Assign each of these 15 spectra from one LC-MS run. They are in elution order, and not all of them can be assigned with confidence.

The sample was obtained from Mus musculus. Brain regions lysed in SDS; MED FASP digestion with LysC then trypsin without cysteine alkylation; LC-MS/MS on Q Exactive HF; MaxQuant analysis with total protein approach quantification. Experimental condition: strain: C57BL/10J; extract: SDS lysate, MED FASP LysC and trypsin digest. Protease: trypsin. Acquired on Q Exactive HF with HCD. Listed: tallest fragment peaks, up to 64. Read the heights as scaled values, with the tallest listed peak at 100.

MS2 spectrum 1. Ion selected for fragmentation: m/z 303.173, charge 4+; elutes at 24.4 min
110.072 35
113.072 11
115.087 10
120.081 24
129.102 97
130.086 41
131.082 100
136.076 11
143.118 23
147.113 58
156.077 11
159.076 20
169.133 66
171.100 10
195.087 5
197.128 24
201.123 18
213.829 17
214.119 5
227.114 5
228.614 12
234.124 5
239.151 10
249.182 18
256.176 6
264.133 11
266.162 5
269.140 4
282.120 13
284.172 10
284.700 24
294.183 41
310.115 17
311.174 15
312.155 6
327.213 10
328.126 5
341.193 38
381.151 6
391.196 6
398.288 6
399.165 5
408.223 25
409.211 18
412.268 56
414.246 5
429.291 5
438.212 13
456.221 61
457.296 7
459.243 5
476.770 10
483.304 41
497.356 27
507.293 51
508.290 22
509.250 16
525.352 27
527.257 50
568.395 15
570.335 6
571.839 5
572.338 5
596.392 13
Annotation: 110.07 -> H immonium, 129.10 -> y1-H2O, 130.09 -> y1-NH3, 131.08 -> a2, 147.11 -> y1, 159.08 -> b2, 171.10 -> y3++, 214.12 -> y6+++, 228.61 -> y4++, 264.13 -> y5++, 266.16 -> y2-H2O, 284.17 -> y2, 310.12 -> internal-DGH, 327.21 -> internal-AVR, 341.19 -> y3, 381.15 -> internal-ADGH, 412.27 -> internal-VRVG, 414.25 -> b4, 438.21 -> y4-H2O, 456.22 -> y4, 476.77 -> y9++, 509.25 -> y5-H2O, 527.26 -> y5, 570.34 -> b6
Candidates, best first:
  SAVRVGIADGHK - firm
Elemental formula: C51H88N18O16; Share of listed intensity explained: 51%; Order taken from the database: S1-A2, V5-G6

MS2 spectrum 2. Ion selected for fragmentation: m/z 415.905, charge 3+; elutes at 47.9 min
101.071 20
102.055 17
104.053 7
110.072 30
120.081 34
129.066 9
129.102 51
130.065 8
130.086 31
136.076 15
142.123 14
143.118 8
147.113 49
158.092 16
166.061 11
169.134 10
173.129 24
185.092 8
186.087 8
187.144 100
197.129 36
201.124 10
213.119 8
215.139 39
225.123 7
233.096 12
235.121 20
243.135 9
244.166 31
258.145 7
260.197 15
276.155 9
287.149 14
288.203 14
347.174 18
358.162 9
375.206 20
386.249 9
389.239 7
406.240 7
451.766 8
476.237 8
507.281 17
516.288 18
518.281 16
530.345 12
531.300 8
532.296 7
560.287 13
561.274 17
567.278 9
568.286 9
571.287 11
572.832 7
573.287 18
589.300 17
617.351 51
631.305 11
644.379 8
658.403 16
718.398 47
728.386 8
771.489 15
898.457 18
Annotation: 101.07 -> Q immonium, 102.06 -> E immonium, 104.05 -> M immonium, 129.10 -> y1-H2O, 130.09 -> y1-NH3, 147.11 -> y1, 187.14 -> a2, 197.13 -> b2-H2O, 215.14 -> b2, 386.25 -> y6++, 451.77 -> y7++, 507.28 -> y8-H2O++, 516.29 -> y8++, 530.35 -> y4, 572.83 -> y9++, 658.40 -> y5, 771.49 -> y6
Candidates, best first:
  TLEMLQQRVK - firm
Elemental formula: C53H96N16O16S; Share of listed intensity explained: 40%; Order taken from the database: Q7-V9
Probably co-isolated: LPHPDLPAEEK (3+, m/z 415.89): 276.16 -> y2, 476.24 -> y4, 560.29 -> b5, 573.29 -> y5, 898.46 -> y8

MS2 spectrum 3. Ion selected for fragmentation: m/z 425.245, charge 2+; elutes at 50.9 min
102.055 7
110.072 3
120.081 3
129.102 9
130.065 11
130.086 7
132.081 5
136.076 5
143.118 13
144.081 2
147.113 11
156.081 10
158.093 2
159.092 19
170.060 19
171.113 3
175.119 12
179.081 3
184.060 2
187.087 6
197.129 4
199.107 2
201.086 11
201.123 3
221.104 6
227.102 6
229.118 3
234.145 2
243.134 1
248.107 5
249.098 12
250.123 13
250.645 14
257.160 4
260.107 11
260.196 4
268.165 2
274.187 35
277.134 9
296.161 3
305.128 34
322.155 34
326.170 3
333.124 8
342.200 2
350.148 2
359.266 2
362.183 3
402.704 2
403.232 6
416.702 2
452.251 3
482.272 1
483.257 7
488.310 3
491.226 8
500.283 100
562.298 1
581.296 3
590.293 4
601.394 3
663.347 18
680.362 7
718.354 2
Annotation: 102.06 -> E immonium, 110.07 -> H immonium, 129.10 -> y1-H2O, 130.09 -> y1-NH3, 147.11 -> y1, 221.10 -> a2, 249.10 -> b2, 260.20 -> y2, 359.27 -> y3, 362.18 -> b3, 488.31 -> y4, 491.23 -> b4, 562.30 -> a5, 590.29 -> b5, 601.39 -> y5
Candidates, best first:
  (-17.03)-QHIEVLK - good
Elemental formula: C39H64N10O11; Share of listed intensity explained: 15%; Order taken from the database: Q1-H2

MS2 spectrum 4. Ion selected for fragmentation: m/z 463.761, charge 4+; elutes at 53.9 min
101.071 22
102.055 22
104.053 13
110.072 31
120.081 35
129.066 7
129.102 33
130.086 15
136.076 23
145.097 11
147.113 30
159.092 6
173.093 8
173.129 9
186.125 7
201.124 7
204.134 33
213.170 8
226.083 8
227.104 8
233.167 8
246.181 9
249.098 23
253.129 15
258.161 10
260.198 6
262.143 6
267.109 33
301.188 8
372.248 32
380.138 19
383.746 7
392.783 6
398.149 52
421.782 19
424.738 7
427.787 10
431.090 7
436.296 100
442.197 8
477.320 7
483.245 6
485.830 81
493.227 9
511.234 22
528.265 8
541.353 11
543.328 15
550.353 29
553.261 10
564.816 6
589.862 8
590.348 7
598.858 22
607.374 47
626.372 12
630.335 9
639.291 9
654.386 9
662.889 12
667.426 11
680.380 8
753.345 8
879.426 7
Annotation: 101.07 -> Q immonium, 102.06 -> a1, 104.05 -> M immonium, 110.07 -> H immonium, 129.10 -> y1-H2O, 130.09 -> y1-NH3, 147.11 -> y1, 173.13 -> internal-SI-CO, 201.12 -> internal-SI, 246.18 -> y2, 249.10 -> b2-H2O, 267.11 -> b2, 380.14 -> b3-H2O, 392.78 -> y6++, 398.15 -> b3, 427.79 -> y7-NH3++, 436.30 -> y7++, 477.32 -> y8-NH3++, 485.83 -> y8++, 493.23 -> b4-H2O, 511.23 -> b4, 541.35 -> y4-NH3, 550.35 -> y9++, 598.86 -> y10-NH3++, 607.37 -> y10++, 639.29 -> b5, 662.89 -> y11-NH3++
Candidates, best first:
  EHMIQNEVSILRRVK - firm
Elemental formula: C79H138N26O23S; Share of listed intensity explained: 62%; Order taken from the database: E1-H2, I10-R13

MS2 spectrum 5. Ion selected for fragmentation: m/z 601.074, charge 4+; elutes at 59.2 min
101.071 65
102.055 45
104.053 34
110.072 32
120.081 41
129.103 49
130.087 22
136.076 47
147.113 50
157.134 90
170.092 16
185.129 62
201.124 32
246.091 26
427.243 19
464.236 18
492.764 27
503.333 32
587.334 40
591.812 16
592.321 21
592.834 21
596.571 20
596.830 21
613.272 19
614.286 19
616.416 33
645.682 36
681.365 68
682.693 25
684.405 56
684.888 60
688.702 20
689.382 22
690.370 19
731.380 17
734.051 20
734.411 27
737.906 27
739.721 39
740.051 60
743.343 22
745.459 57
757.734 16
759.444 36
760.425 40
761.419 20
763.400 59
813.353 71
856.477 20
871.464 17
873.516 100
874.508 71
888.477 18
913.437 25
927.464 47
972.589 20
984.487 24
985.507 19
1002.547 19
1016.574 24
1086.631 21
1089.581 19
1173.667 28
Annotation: 101.07 -> Q immonium, 102.06 -> E immonium, 104.05 -> M immonium, 129.10 -> y1-H2O, 130.09 -> y1-NH3, 147.11 -> y1, 157.13 -> a2, 185.13 -> b2, 201.12 -> internal-LS, 464.24 -> b9++, 503.33 -> y4, 587.33 -> y10++, 596.57 -> precursor-H2O++++, 616.42 -> y5, 681.37 -> y12++, 737.91 -> y13++, 739.72 -> y20+++, 740.05 -> y20+++ 13C, 745.46 -> y6, 763.40 -> y21+++, 873.52 -> y7, 927.46 -> b9, 972.59 -> y8, 984.49 -> b19-H2O++, 1086.63 -> y9, 1173.67 -> y10
Candidates, best first:
  IAQGRGSQELGMSNVQELSLRK - firm
Elemental formula: C99H173N33O34S; Share of listed intensity explained: 52%; Order taken from the database: Q3-E9, G11-M12, S19-R21

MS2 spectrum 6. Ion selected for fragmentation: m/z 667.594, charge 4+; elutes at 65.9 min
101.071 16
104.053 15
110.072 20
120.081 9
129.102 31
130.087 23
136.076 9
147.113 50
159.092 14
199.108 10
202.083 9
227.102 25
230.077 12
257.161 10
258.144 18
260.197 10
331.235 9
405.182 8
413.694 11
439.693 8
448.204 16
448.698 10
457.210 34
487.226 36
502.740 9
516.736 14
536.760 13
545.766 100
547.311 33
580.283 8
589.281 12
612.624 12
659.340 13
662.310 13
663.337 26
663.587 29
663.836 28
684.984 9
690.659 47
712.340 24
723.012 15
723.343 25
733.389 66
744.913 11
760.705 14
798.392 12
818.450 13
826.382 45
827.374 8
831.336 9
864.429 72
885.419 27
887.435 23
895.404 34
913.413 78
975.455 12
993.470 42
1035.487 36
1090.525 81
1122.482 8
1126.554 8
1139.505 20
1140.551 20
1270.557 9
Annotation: 101.07 -> Q immonium, 110.07 -> H immonium, 120.08 -> F immonium, 129.10 -> y1-H2O, 130.09 -> y1-NH3, 136.08 -> Y immonium, 147.11 -> y1, 257.16 -> y2-H2O, 258.14 -> y2-NH3, 439.69 -> b7-NH3++, 448.20 -> b7++, 516.74 -> b8++, 612.62 -> b15+++, 663.34 -> precursor-NH3++++, 663.59 -> precursor-NH3++++ 13C, 663.84 -> precursor-NH3++++ 13C2, 690.66 -> b17+++, 723.01 -> b18+++, 723.34 -> b18+++ 13C, 744.91 -> y13++, 760.71 -> b19+++, 798.39 -> b20+++, 818.45 -> y14++, 895.40 -> b7, 1035.49 -> b17++, 1140.55 -> b19++
Candidates, best first:
  RYEFQGNHFQVTRGDYAPILQK - tentative
  RYEFQGNHFQVTRGDYAPIIQK - tentative
The sequence fits with Ile and with Leu.
Probably co-isolated: DNTRPGANSPEMWSEAIK (3+, m/z 668.31): 230.08 -> b2, 260.20 -> y2, 331.24 -> y3, 487.23 -> b4, 547.31 -> y5, 712.34 -> b7, 733.39 -> y6, 826.38 -> b8, 864.43 -> y7, 913.41 -> b9, 993.47 -> y8, 1090.53 -> y9, 1139.51 -> b11, 1270.56 -> b12

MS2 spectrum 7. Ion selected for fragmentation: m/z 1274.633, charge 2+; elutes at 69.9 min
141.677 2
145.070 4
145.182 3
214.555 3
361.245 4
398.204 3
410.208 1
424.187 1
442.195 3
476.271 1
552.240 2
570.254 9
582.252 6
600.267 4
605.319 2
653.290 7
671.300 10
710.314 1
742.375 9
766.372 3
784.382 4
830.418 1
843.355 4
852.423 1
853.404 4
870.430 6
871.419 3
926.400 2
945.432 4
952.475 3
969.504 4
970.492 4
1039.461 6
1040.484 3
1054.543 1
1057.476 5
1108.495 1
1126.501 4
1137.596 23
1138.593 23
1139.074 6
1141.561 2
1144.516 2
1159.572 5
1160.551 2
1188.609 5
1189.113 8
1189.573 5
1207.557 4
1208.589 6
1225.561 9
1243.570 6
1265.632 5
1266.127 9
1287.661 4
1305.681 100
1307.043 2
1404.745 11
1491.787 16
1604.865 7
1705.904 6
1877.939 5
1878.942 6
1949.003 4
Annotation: 361.25 -> y3, 398.20 -> internal-PASAA, 424.19 -> b5-H2O, 442.20 -> b5, 476.27 -> y4, 582.25 -> b7-H2O, 600.27 -> b7, 605.32 -> y5, 653.29 -> b8-H2O, 671.30 -> b8, 710.31 -> b9-H2O, 742.38 -> y6, 843.36 -> b10, 852.42 -> y7-H2O, 853.40 -> y7-NH3, 870.43 -> y7, 926.40 -> b11-H2O, 952.48 -> y8-NH3, 969.50 -> y8, 1039.46 -> b12-H2O, 1057.48 -> b12, 1126.50 -> b13-H2O, 1137.60 -> y10, 1138.59 -> y10 13C, 1144.52 -> b13, 1188.61 -> y24++, 1189.11 -> y24++ 13C, 1225.56 -> b14-H2O, 1243.57 -> b14, 1265.63 -> precursor-H2O++, 1266.13 -> precursor-NH3++, 1287.66 -> y12-H2O, 1305.68 -> y12, 1404.75 -> y13, 1491.79 -> y14, 1604.87 -> y15, 1705.90 -> y16, 1877.94 -> y18, 1878.94 -> y18 13C, 1949.00 -> y19
Candidates, best first:
  GDTPASAAGDTLSVPAPAVQHEDTIK - firm
Elemental formula: C108H174N30O41; Share of listed intensity explained: 81%; Order taken from the database: G1-D2, T3-A5, S6-A7, G9-D10, P15-A16, P17-A18, T24-K26

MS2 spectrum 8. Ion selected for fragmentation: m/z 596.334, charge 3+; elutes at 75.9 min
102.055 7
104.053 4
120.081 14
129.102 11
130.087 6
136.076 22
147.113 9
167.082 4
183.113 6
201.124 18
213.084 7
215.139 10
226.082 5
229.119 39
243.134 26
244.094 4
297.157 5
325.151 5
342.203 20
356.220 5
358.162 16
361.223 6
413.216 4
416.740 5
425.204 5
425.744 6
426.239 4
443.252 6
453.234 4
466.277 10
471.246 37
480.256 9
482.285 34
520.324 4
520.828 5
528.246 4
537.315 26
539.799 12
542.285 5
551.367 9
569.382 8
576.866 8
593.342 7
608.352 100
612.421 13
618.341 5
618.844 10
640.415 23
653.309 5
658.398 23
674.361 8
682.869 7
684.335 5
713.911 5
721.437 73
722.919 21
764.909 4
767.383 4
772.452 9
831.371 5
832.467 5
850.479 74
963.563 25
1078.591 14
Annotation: 102.06 -> a1, 129.10 -> y1-H2O, 130.09 -> y1-NH3, 136.08 -> Y immonium, 147.11 -> y1, 226.08 -> b2-H2O, 244.09 -> b2, 325.15 -> b3-H2O, 482.29 -> y11+++, 520.32 -> y8++, 520.83 -> y8++ 13C, 576.87 -> y9++, 658.40 -> y10++, 713.91 -> y11-H2O++, 722.92 -> y11++, 772.45 -> y12++
Candidates, best first:
  ENVEYLIQELRRPK - good
Elemental formula: C79H131N23O24; Share of listed intensity explained: 20%; Order taken from the database: E1-N2, I7-P13

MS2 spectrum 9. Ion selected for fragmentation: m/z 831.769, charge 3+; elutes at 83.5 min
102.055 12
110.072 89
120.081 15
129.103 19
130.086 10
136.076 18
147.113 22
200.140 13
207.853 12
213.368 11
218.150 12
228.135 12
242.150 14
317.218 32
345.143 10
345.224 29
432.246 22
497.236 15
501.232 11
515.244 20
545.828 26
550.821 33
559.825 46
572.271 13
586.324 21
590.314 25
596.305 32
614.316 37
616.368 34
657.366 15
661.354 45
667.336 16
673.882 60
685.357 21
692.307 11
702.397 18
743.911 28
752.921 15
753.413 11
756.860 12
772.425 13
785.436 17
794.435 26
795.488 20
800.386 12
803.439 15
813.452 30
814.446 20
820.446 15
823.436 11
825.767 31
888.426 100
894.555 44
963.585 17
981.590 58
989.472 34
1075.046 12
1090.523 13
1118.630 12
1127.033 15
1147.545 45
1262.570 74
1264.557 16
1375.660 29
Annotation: 102.06 -> E immonium, 110.07 -> H immonium, 200.14 -> a2, 228.14 -> b2, 345.22 -> y3, 550.82 -> b10-H2O++, 559.83 -> b10++, 572.27 -> y5-NH3, 616.37 -> b11++, 673.88 -> b12++, 692.31 -> y6, 702.40 -> b13++, 743.91 -> b14-H2O++, 752.92 -> b14++, 756.86 -> y14++, 794.44 -> b15-H2O++, 795.49 -> b7, 800.39 -> y15++, 803.44 -> b15++, 825.77 -> precursor-H2O+++, 888.43 -> y8, 894.56 -> b8, 963.59 -> b9-H2O, 981.59 -> b9, 989.47 -> y9, 1075.05 -> b20++, 1090.52 -> y10, 1118.63 -> b10, 1147.55 -> y11, 1262.57 -> y12, 1375.66 -> y13
Candidates, best first:
  NILRNALVSHLDGTTPVCEDIGR - firm
Elemental formula: C105H177N33O35S; Share of listed intensity explained: 61%; Order taken from the database: N1-I2, L3-L7, P16-V17, C18-D20, I21-R23

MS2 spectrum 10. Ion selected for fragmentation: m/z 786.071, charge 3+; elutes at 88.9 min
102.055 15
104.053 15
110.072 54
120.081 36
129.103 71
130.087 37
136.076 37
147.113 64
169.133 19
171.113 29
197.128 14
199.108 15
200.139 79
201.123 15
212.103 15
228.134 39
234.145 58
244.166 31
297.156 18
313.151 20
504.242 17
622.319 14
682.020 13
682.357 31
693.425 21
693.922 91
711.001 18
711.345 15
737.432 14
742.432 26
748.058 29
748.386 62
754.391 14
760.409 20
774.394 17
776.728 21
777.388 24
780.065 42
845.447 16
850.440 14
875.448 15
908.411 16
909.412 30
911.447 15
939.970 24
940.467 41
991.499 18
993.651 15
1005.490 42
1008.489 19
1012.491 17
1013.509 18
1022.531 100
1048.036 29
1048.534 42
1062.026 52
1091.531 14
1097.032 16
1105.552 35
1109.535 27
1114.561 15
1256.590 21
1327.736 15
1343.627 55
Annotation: 102.06 -> E immonium, 104.05 -> M immonium, 129.10 -> y1-H2O, 130.09 -> y1-NH3, 147.11 -> y1, 212.10 -> b3, 234.15 -> y2, 313.15 -> b4, 748.06 -> y19+++, 748.39 -> y19+++ 13C, 760.41 -> b14++, 780.07 -> precursor-H2O+++, 845.45 -> y14++, 875.45 -> b16++, 939.97 -> b17++, 940.47 -> b17++ 13C, 1005.49 -> b18++, 1022.53 -> y17++, 1062.03 -> b19++, 1097.03 -> b20-NH3++, 1105.55 -> b20++
Candidates, best first:
  GGPTPQEAIQRLRDTEEMLSK - good
Elemental formula: C98H166N30O35S; Share of listed intensity explained: 42%; Order taken from the database: P5-E7, A8-D14, T15-E16

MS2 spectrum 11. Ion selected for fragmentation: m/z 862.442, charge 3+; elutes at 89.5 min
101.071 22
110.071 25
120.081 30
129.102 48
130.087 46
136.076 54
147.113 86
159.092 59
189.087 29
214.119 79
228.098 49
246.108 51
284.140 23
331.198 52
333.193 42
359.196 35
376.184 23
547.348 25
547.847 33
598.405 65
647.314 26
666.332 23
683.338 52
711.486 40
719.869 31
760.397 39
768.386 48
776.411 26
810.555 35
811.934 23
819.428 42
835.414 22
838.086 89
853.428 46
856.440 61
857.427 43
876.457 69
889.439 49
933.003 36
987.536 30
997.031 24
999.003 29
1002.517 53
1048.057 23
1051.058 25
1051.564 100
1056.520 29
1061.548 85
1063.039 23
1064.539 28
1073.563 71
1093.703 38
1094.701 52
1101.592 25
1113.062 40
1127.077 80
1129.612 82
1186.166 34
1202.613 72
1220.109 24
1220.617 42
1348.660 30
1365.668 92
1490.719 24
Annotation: 101.07 -> Q immonium, 129.10 -> y1-H2O, 130.09 -> y1-NH3, 147.11 -> y1, 159.09 -> W immonium, 333.19 -> y2, 719.87 -> b14++, 776.41 -> b15++, 811.93 -> b16++, 819.43 -> y22+++, 856.44 -> precursor-H2O+++, 876.46 -> b17++, 933.00 -> b18++, 997.03 -> b19++, 1061.55 -> b20++, 1127.08 -> b21++, 1220.11 -> b22++, 1220.62 -> b22++ 13C
Candidates, best first:
  ERQRTLGTAAAGPELAELQEMWK - good
Elemental formula: C111H181N33O36S; Share of listed intensity explained: 30%; Order taken from the database: R2-E14
Probably co-isolated: VNLGVGAYRTDESQPWVLPVVRK (3+, m/z 861.81): 214.12 -> b2, 598.41 -> y5, 711.49 -> y6, 810.56 -> y7, 1490.72 -> b14

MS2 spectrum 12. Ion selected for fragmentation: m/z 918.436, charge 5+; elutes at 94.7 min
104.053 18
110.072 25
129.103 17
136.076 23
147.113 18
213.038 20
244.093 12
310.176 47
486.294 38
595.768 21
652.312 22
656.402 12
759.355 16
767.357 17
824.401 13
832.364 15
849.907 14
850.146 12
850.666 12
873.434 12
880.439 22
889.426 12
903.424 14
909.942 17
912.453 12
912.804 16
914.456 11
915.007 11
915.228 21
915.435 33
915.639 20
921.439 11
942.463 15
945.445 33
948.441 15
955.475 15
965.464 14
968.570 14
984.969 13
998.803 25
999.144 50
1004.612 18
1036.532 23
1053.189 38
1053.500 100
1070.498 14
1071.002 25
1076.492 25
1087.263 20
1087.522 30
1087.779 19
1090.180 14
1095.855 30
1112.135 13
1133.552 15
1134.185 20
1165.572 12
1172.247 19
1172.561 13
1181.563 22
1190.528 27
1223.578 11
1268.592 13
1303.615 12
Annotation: 104.05 -> M immonium, 110.07 -> H immonium, 129.10 -> y1-H2O, 136.08 -> Y immonium, 147.11 -> y1, 244.09 -> b3, 310.18 -> y2, 595.77 -> b11++, 652.31 -> b12++, 767.36 -> y6, 832.36 -> b8, 873.43 -> y15++, 880.44 -> y7, 945.45 -> b9, 948.44 -> b17++, 998.80 -> y25+++, 999.14 -> y25+++ 13C, 1036.53 -> y9, 1076.49 -> b10, 1095.86 -> y27+++, 1133.55 -> y28+++, 1165.57 -> y10, 1190.53 -> b11, 1303.62 -> b12
Candidates, best first:
  GDAPGRYDIMNLQYTEANRYDYVHVGTWHEGVLNIDDYK - good
Elemental formula: C204H295N55O65S; Share of listed intensity explained: 41%; Order taken from the database: G1-A3, P4-D8, Q13-Y14, T15-A17, N18-H24, V25-H29, G31-V32, N34-D37

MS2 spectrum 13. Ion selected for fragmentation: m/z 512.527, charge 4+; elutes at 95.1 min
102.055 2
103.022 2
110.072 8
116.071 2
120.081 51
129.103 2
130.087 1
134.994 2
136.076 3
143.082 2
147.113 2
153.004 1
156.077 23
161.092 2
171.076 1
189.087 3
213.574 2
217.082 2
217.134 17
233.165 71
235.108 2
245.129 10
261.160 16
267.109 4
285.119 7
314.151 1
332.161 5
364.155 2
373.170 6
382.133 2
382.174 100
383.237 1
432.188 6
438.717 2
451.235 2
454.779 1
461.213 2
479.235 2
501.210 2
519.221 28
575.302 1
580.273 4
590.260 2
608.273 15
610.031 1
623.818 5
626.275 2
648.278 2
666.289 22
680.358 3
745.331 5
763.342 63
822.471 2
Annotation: 102.06 -> E immonium, 129.10 -> y1-H2O, 130.09 -> y1-NH3, 147.11 -> y1, 575.30 -> y5, 623.82 -> b11++, 680.36 -> b12++
Candidates, best first:
  TRSGETVRLMDLLEEGLK - tentative

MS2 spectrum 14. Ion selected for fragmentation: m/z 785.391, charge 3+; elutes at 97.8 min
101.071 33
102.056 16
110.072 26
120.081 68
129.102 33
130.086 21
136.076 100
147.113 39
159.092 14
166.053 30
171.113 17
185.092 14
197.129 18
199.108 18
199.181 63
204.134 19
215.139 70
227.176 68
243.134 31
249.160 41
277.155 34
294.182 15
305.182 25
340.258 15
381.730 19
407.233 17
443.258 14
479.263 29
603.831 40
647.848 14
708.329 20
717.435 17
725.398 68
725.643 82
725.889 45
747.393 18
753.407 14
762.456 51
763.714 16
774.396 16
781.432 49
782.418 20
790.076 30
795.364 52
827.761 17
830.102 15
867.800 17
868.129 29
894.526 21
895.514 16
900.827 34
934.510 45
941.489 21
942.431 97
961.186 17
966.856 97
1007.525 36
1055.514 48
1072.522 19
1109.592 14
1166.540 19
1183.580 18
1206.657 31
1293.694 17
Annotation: 101.07 -> Q immonium, 120.08 -> F immonium, 129.10 -> y1-H2O, 130.09 -> y1-NH3, 147.11 -> y1, 199.18 -> a2, 227.18 -> b2, 277.16 -> y2-NH3, 294.18 -> y2, 340.26 -> b3, 479.26 -> y4, 708.33 -> y6, 795.36 -> y7, 942.43 -> y8, 1055.51 -> y9, 1072.52 -> b10, 1166.54 -> y10-NH3, 1183.58 -> y10
Candidates, best first:
  ILIADSNNQCVQIFSNDGQFK - firm
Elemental formula: C102H160N28O34S; Share of listed intensity explained: 33%; Order taken from the database: A4-C10, N16-D17, G18-Q19
Probably co-isolated: LYSPSQIGAFVLM(+15.99)K (2+, m/z 785.42): 407.23 -> y3, 781.43 -> y7, 1206.66 -> y11, 1293.69 -> y12

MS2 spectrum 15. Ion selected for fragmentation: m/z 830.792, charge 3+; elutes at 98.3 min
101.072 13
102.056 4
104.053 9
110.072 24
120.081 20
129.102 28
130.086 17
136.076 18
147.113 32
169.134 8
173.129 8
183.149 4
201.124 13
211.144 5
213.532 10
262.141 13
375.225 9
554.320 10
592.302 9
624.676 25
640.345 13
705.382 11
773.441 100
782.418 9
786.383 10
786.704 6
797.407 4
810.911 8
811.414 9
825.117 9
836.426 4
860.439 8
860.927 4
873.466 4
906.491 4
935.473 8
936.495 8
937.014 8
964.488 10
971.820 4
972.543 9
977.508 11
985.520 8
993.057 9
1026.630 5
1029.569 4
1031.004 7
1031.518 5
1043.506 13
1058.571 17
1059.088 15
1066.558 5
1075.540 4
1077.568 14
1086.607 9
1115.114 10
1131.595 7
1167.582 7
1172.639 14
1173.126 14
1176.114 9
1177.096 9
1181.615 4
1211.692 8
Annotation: 101.07 -> Q immonium, 104.05 -> M immonium, 110.07 -> H immonium, 129.10 -> y1-H2O, 130.09 -> y1-NH3, 147.11 -> y1, 262.14 -> y2, 375.23 -> y3, 640.35 -> b11++, 773.44 -> y20+++, 825.12 -> precursor-NH3+++, 936.50 -> b17++, 993.06 -> b18++, 1058.57 -> b19++, 1115.11 -> b20++, 1172.64 -> b21++, 1211.69 -> y11
Candidates, best first:
  GDPLLDQRRLDLVHTAALMLDK - good
Elemental formula: C108H184N32O33S; Share of listed intensity explained: 45%; Order taken from the database: G1-D2, P3-D11, L12-A17